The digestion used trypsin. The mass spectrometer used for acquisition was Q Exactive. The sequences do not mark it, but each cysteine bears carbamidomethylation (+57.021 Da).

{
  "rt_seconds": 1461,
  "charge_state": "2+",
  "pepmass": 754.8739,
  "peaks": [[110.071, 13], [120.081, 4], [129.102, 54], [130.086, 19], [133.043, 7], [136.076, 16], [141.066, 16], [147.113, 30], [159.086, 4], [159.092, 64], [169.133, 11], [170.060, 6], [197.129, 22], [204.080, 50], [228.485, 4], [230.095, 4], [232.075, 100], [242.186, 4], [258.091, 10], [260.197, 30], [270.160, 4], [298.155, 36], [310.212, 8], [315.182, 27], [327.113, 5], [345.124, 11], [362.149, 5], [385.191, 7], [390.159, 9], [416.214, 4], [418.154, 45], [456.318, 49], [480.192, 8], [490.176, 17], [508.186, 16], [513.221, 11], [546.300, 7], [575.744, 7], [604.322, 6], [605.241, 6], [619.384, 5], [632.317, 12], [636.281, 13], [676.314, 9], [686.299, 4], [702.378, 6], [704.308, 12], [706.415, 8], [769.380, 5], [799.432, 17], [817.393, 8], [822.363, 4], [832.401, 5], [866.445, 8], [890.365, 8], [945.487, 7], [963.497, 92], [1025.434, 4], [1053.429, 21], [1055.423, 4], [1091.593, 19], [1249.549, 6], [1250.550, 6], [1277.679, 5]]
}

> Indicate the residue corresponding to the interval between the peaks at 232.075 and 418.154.
The gap amounts to 186.079; the matching residue is tryptophan (W) at residue mass 186.079.

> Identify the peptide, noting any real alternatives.
CAWKPCSYPVIK
Posterior probability: 99%

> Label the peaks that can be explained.
y1-H2O 129.102, y1-NH3 130.086, a1 133.043, immonium Y 136.076, y1 147.113, immonium W 159.092, internal PV-CO 169.133, internal PV 197.129, a2 204.080, internal PC-CO 230.095, b2 232.075, y2-H2O 242.186, internal PC 258.091, y2 260.197, internal PVI 310.212, internal WK 315.182, internal PCS-H2O 327.113, internal PCS 345.124, a3 390.159, b3 418.154, y4 456.318, internal PCSY 508.186, y9^2 546.300, b9^2 575.744, internal PCSYP 605.241, y5 619.384, internal PCSYPV 704.308, y6 706.415, y7 866.445, b7 890.365, y8-H2O 945.487, y8 963.497, a8 1025.434, b8 1053.429, y9 1091.593, b10 1249.549, b10 M+1 1250.550, y10 1277.679

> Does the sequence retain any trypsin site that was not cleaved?
No missed cleavages.

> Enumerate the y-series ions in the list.
y1, y2, y4, y5, y6, y7, y8, y9 and y10.

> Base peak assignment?
m/z 232.075 is b2: the first 2 residues (CA), charge 1+.